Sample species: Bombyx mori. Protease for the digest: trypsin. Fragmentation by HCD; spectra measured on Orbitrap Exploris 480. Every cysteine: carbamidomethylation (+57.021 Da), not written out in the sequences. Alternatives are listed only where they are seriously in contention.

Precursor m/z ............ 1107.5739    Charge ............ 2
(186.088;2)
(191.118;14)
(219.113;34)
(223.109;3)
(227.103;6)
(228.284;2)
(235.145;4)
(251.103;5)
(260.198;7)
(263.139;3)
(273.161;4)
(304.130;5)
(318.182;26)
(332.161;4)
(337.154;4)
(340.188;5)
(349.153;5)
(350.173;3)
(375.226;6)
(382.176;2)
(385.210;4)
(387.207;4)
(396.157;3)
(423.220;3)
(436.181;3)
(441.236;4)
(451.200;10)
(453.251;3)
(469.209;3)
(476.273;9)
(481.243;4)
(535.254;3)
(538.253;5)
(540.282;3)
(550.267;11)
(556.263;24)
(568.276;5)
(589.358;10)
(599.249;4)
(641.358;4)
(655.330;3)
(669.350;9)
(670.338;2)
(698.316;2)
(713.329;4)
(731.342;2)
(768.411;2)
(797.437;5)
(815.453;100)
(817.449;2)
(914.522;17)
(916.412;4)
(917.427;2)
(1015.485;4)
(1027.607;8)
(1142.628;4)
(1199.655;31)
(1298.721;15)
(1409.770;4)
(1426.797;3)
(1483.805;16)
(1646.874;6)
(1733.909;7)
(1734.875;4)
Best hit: AFVYSYGQVGDIVPELTDIK (prob. 0.99)
Modified residues: none
Elemental formula: C103H156N22O32
Explained intensity: 87%
Bond coverage: 16 of 19
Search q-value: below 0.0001
Protein's organism: Bombyx mori
Measured neutral mass: 2213.133 Da
Assignments: y7 at 815.453 | b2 at 219.113 | y11 at 1199.655 | b3 at 318.182 | internal PELTD at 556.263 | y8 at 914.522 | y14 at 1483.805 | y12 at 1298.721 | a2 at 191.118 | b5-H2O at 550.267 | y5 at 589.358 | y4 at 476.273 | internal PELTDI at 669.350 | y9 at 1027.607 | y16 at 1733.909 | y2 at 260.198 | y15 at 1646.874 | internal PE at 227.103 | y3 at 375.226 | internal PEL at 340.188 | internal YS at 251.103 | y7-H2O at 797.437 | internal YGQ at 349.153 | b5 at 568.276 | y10 at 1142.628 | b9 at 1015.485 | b6-H2O at 713.329 | y12-NH3++ at 641.358 | b8 at 916.412 | internal PELT at 441.236 | internal VGDI at 385.210 | internal VYS-H2O at 332.161 | b4 at 481.243 | y13-NH3 at 1409.770 | internal VY-CO at 235.145 | internal VYS at 350.173 | internal YS-CO at 223.109 | y13 at 1426.797 | internal VY at 263.139 | a5 at 540.282 | a4 at 453.251 | internal SYGQ at 436.181 | internal GQ at 186.088 | b6 at 731.342